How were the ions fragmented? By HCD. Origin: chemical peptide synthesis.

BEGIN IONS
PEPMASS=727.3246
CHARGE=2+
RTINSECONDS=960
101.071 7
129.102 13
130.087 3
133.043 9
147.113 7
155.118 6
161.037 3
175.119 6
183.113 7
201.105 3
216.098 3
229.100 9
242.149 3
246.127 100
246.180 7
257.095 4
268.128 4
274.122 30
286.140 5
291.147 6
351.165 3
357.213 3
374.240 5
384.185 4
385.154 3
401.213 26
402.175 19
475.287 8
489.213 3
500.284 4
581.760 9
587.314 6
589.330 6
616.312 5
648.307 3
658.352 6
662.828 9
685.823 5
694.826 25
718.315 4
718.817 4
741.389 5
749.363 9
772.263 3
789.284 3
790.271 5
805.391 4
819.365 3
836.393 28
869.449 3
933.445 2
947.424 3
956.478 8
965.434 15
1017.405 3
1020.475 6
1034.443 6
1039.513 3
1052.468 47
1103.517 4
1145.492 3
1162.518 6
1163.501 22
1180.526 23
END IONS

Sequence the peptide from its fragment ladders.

Neutral mass 1452.635 Da (precursor m/z 727.3246, 2+).

y ions, from the C-terminus, starting at water plus a proton (19.018):
y1 147.113: +128.095 = K
y2 246.180: +99.067 = V
y3 374.240: +128.060 = Q
y4 475.287: +101.047 = T
y5 589.330: +114.043 = N
y6 749.363: +160.033 = C(+57.02)
y7 836.393: +87.030 = S
y8 965.434: +129.041 = E
y9 1052.468: +87.034 = S
y10 1180.526: +128.058 = Q
Going from the last y ion to the whole peptide (MH+): 273.12 = a gap that may be C(+57.02) + L/I, or S + W (this step gives no order)

Reading from the N-terminal end, the b series starts at a proton (1.007):
b2 274.122: +273.115 = a gap that may be C(+57.02) + L/I, or S + W (this step gives no order)
b4 489.213: +215.091 = a gap that may be N + T, or Q + S (this step gives no order)

What the steps support is <273.115>QSESC[Carbamidomethyl]NTQVK; they leave the rest open.

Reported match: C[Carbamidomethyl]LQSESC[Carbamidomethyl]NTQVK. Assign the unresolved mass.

273.115 Da is C[Carbamidomethyl]L, whose residues add up to 273.115.
The peptide's calculated mass is 1452.634 Da.

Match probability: 99%
Peak assignments: immonium Q at 101.071 | y1-H2O at 129.102 | y1-NH3 at 130.087 | a1 at 133.043 | y1 at 147.113 | internal QS at 216.098 | internal LQ at 242.149 | a2 at 246.127 | y2 at 246.180 | b2 at 274.122 | y3-NH3 at 357.213 | y3 at 374.240 | b3-NH3 at 385.154 | y4 at 475.287 | b4 at 489.213 | y10-H2O^2 at 581.760 | y5 at 589.330 | precursor-H2O^2 at 718.315 | precursor-NH3^2 at 718.817 | y6 at 749.363 | y7-NH3 at 819.365 | y7 at 836.393 | y8-H2O at 947.424 | y8 at 965.434 | y9 at 1052.468 | y10-H2O at 1162.518 | y10-NH3 at 1163.501 | y10 at 1180.526